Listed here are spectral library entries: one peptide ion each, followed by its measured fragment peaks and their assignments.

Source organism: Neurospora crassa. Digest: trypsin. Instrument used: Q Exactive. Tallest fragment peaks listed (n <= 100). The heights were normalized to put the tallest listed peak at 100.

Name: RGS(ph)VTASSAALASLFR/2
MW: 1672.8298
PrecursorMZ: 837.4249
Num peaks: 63
110.072 5
112.088 3 imm R-NH3
115.087 2
116.071 2
120.081 25 imm F
129.103 6
136.076 2
141.102 2
143.118 1
147.113 1
155.082 1
157.109 3 y(1)-H2O
158.093 3 y(1)-NH3
169.097 2
175.119 14 y(1)
183.150 2
190.098 1
201.087 1
201.124 3 int. VT
211.145 1
214.130 5 b(2)
233.165 1
240.134 2
258.144 1
281.113 4
283.151 9 b(3)-H3PO4
302.718 2
305.160 5 y(2)-NH3
354.225 3
382.221 5 b(4)-H3PO4
418.246 1 y(3)-NH3
435.726 2 b(10)-H3PO4^2
465.256 1
483.269 1 b(5)-H3PO4
492.265 1 b(11)-H3PO4^2
500.281 1
563.235 2 b(5)-H2O
642.696 2
757.077 2
757.415 3
766.426 4
770.421 1
770.922 4
773.425 3
779.431 14
779.924 23
788.435 100 precursor-H3PO4^2
797.440 22
799.399 1 b(9)-H3PO4
828.410 1 precursor-H2O^2
828.916 1 precursor-NH3^2
870.447 3 b(10)-H3PO4
935.535 2 y(9)
1022.575 3
1054.550 1
1093.615 3
1094.600 2
1194.648 4 y(12)
1254.674 1 b(14)-H3PO4
1293.718 3 y(13)
1362.749 2 y(14)-H3PO4
1401.764 1
1419.758 2 y(15)-H3PO4
Confidence in the match: 0.99